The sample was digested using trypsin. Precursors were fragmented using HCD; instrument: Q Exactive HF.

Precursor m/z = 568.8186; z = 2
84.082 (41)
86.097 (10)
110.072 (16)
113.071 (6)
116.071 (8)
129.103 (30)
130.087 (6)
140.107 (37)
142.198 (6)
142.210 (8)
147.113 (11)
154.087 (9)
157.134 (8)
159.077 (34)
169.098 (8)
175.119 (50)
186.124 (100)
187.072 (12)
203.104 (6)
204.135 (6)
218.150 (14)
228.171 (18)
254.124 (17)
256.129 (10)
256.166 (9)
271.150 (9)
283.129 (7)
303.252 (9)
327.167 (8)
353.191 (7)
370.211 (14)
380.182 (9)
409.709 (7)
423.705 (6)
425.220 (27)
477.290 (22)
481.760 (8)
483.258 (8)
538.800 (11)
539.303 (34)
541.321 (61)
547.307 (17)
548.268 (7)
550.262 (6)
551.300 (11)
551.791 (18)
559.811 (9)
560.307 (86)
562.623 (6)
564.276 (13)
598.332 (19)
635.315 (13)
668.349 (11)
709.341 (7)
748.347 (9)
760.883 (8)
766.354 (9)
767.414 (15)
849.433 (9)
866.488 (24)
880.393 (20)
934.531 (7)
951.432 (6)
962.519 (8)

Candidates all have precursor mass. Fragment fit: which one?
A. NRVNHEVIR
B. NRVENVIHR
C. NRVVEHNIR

NRVVEHNIR, labeled C. The counts of b and y ions that match are 8 for A, 6 for B and 11 for C.

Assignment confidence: 99%
Labelled peaks: 560.307 p-NH3 2+, 175.119 y1, 539.303 y4, 425.220 b7 2+, 866.488 y7, 598.332 b5, 254.124 b2-NH3, 110.072 imm(H), 767.414 y6, 668.349 y5, 86.097 imm(L/I), 559.811 p-H2O 2+, 271.150 b2, 849.433 b7, 481.760 b8 2+, 962.519 b8, 353.191 b3-NH3